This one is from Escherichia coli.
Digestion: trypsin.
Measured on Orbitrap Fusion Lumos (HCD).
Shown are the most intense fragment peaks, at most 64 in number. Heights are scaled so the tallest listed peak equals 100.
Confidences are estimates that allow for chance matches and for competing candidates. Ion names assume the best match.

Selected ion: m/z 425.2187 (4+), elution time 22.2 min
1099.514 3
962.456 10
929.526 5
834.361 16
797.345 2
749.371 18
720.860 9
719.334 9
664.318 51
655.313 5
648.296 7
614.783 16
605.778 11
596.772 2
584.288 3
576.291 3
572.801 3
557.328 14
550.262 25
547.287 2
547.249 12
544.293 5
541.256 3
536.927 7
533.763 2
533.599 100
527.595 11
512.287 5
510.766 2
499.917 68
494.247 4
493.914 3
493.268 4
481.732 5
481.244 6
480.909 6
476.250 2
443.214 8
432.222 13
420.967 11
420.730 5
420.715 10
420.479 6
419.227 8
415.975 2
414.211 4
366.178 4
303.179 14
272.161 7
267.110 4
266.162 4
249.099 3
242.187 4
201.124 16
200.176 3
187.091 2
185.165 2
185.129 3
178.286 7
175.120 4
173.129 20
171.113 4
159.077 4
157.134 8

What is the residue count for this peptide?
15 residues in total.

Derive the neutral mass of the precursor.
In daltons, 1696.846, from (m/z − 1.00728) × 4.

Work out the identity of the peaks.
y1 +R	175.120
y2 +Q	303.179
y3 +E	432.222
y4 +D	547.249
y5 +T	648.296
y6 +A	719.334
y7 +D	834.361
y8 +K	962.456
y8²⁺	481.732
y9 +H	1099.514
y9²⁺	550.262
y10²⁺ +E	614.783
y11²⁺ +V	664.318
y11³⁺	443.214
y12²⁺ +I	720.860
y12³⁺	480.909
y13²⁺ +G	749.371
y13³⁺	499.917
y14³⁺ +T	533.599
b2 +VT	201.124
y3-H2O	414.211
y9-H2O²⁺	541.256
y10-H2O²⁺	605.778
y11-H2O²⁺	655.313
a2	173.129
p-H2O⁴⁺	420.715
internal TG	159.077
internal GI	171.113
internal EH-H2O	249.099
internal HK	266.162
internal EH	267.110
internal TGI	272.161
internal VEH	366.178
p-H2O⁴⁺ 13C	420.967
y12³⁺ 13C	481.244

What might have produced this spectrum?
VTGIVEHKDATDEQR (almost certain)

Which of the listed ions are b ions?
b2.

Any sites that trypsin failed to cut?
1 left uncut: after K8.

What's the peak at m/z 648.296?
The ion y5 accounts for m/z 648.296: the last 5 residues (TDEQR), charge 1+.